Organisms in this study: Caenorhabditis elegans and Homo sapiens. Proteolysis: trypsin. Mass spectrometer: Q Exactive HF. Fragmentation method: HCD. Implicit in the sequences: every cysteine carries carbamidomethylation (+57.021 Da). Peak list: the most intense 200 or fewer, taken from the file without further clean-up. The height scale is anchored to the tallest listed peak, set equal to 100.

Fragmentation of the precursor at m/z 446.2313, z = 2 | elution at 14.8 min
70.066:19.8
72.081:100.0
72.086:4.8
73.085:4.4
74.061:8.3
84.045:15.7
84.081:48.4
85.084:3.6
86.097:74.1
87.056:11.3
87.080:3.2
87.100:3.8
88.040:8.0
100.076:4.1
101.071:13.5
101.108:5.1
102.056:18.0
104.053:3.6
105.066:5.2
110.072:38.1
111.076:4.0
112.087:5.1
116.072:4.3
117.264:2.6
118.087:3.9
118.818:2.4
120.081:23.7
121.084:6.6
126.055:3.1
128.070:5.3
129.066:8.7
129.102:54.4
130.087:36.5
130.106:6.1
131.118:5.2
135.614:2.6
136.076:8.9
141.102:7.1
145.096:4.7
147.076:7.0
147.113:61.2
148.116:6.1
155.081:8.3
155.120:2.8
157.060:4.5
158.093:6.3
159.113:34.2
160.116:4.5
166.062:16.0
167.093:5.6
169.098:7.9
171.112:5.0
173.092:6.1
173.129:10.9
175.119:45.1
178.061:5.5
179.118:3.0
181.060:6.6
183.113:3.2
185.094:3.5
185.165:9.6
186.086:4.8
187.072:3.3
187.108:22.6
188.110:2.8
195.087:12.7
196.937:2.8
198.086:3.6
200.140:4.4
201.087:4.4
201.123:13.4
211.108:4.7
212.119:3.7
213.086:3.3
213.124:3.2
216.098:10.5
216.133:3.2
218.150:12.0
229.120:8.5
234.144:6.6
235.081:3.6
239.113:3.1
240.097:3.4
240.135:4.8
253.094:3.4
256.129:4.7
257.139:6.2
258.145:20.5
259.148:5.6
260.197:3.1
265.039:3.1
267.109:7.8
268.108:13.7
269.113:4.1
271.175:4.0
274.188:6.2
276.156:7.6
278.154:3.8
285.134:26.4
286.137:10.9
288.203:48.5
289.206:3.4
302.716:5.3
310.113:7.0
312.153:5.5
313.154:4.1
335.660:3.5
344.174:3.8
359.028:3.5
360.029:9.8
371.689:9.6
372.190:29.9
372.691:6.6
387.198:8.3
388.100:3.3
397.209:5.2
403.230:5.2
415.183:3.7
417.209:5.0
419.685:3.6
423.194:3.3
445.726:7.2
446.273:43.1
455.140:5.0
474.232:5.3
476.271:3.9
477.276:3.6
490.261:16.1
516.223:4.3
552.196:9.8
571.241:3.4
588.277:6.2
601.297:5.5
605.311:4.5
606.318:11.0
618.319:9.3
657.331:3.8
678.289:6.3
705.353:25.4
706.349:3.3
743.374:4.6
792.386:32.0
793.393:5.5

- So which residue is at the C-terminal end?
  Arginine, i.e. R.

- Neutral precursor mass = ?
  From (m/z − 1.00728) × 2 we get 890.448 Da.

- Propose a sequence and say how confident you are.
  VSSQSDLR 99%

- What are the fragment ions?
  72.081 imm V, 73.085 imm V isotope, 84.045 imm Q-NH3, 86.097 imm L/I, 87.100 imm L/I isotope, 88.040 imm D, 101.071 imm Q, 112.087 imm R-NH3, 158.093 y1-NH3, 159.113 a2, 160.116 a2 isotope, 169.098 b2-H2O, 175.119 y1, 187.108 b2, 188.110 b2 isotope, 256.129 b3-H2O, 271.175 y2-NH3, 288.203 y2, 289.206 y2 isotope, 344.174 y6-H2O^2, 403.230 y3, 490.261 y4, 601.297 y5-NH3, 618.319 y5, 705.353 y6, 792.386 y7, 793.393 y7 isotope

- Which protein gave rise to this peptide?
  Golgin subfamily A conserved domain-containing protein (golg-2, Q19989, Caenorhabditis elegans), residues 150 to 157.

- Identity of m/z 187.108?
  Assignment for m/z 187.108: b2, i.e. the first 2 residues (VS), charge 1+.